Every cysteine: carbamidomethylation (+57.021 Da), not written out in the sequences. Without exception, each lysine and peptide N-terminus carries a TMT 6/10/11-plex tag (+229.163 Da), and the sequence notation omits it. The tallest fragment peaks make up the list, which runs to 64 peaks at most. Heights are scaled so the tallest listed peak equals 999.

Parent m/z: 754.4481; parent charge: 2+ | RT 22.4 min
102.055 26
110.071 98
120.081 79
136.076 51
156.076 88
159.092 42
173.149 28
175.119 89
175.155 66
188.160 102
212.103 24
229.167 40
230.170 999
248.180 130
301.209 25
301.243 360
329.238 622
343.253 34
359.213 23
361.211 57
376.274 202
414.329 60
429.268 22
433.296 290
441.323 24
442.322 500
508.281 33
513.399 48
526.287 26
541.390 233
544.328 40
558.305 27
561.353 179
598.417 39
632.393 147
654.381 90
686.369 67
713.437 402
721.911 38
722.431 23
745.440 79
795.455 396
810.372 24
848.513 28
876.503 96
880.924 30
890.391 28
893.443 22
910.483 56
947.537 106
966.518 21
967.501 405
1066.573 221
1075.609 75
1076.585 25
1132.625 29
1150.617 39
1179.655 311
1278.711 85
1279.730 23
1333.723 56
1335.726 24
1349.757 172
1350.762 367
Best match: VLVGDYAQGK
Estimated probability: 99%
Alternative assignments: none found
Elemental formula: C63[13C]8H116N14[15N]2O19 | Calculated mass: 1506.8812 Da | Mass error: +0.3 ppm | Bond coverage: 9 of 9 | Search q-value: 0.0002
Matched peaks: y1 = 376.274 | y2 = 433.296 | y3 = 561.353 | y4 = 632.393 | y5 = 795.455 | y6 = 910.483 | y7 = 967.501 | y8 = 1066.573 | y9 = 1179.655 | b1 = 329.238 | b2 = 442.322 | b3 = 541.390 | b4 = 598.417 | b5 = 713.437 | b6 = 876.503 | b7 = 947.537 | b9 = 1132.625 | y3-NH3 = 544.328 | a1 = 301.243 | a2 = 414.329 | a3 = 513.399 | precursor-H2O++ = 745.440 | immonium Y = 136.076 | whole tag = 230.170

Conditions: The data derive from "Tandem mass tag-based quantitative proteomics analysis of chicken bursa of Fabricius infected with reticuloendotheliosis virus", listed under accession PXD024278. Organism(s): Gallus gallus. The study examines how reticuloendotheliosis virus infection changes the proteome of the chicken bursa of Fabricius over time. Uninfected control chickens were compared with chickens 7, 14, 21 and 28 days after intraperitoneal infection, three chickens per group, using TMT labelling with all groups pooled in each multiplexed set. Sample details: strain: specific-pathogen-free chicken; material: bursa of Fabricius; fraction: 5. The protein sample was treated with trypsin for digestion. Run on Q Exactive Plus, fragmented with HCD.